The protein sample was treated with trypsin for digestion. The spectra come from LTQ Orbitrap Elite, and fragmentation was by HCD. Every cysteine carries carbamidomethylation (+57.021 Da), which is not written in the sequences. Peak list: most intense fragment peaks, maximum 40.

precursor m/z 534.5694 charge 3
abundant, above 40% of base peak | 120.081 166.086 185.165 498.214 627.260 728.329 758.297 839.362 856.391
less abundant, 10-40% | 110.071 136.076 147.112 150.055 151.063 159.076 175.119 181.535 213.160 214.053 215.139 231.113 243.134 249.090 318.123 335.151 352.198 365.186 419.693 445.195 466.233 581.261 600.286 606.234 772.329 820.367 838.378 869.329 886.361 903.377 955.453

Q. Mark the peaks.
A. y1 at 175.119 | y2 at 335.151 | y3 at 498.214 | y4 at 627.260 | y5 at 758.297 | y6 at 886.361 | b2 at 243.134 | b4 at 445.195 | y2-NH3 at 318.123 | y6-NH3 at 869.329 | a2 at 215.139 | immonium Y at 136.076

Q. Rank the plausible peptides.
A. LESDISAQMEYCR
Certainty: almost certain
Likely also present: LVQFDTSMK, charge 2, m/z 534.77; its peaks: y1 at 147.112 | b2 at 213.160 | y3 at 365.186 | y4 at 466.233 | y5 at 581.261 | y6 at 728.329 | y7 at 856.391 | y8 at 955.453